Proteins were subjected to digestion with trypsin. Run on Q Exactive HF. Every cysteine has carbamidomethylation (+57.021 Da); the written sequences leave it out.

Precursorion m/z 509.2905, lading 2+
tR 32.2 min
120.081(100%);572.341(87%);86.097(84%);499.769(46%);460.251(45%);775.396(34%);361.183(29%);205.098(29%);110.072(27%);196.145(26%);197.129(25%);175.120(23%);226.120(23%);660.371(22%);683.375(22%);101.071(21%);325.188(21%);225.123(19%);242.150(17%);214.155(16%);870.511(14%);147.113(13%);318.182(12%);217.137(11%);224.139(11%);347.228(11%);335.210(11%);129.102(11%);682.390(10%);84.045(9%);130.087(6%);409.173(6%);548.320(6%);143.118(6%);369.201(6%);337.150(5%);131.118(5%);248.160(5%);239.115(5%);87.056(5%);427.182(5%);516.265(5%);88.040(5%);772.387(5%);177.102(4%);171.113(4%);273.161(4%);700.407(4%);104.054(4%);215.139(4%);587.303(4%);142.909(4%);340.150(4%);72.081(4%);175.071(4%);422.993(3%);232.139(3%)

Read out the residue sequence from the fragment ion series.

In neutral form, the 2+ precursor at m/z 509.2905 has a mass of 1016.566 Da.

y ladder from the C-terminus, baseline water + proton = 19.018:
y1 147.113: +128.095 = K
y2 248.160: +101.047 = T
y3 347.228: +99.068 = V
y5 572.341: +225.113 = maybe P + Q; order not shown
y6 700.407: +128.066 = Q
y8 870.511: +170.104 = maybe A + V, or G + L/I; order not shown
Gap between the last y ion and the whole peptide (MH+): 147.06 = F

b series, read from the N-terminus, starting from a proton (1.007):
b2 205.098: +204.091 = maybe F + G; order not shown
b3 318.182: +113.084 = L/I

b 205.098 plus y 870.511 differs from the neutral mass plus two protons by 57.03 = G

These singly charged ions give only part of the sequence: FGLQ[gap 225.113]VTK. Read L as L or I.

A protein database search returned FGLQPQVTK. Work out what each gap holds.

225.113 = PQ (calculated 225.111)
The whole peptide comes to 1016.565 Da, against 1016.566 measured.

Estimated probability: 99%
Peaks accounted for: {"imm(F)": 120.081, "y5": 572.341, "imm(L/I)": 86.097, "b2": 205.098, "int(QP)": 226.120, "y6-NH3": 683.375, "imm(Q)": 101.071, "int(PQV)": 325.188, "y8": 870.511, "y1": 147.113, "b3": 318.182, "y3": 347.228, "y1-H2O": 129.102, "y6-H2O": 682.390, "imm(Q-NH3)": 84.045, "y1-NH3": 130.087, "int(GL-CO)": 143.118, "y2": 248.160, "a2": 177.102, "int(GL)": 171.113, "y6": 700.407, "imm(V)": 72.081}
Likely interfering peptide: QLDSIVGER/2 at m/z 508.77, with y1 175.120, b2 242.150, y3 361.183, y4 460.251, y6 660.371, y7 775.396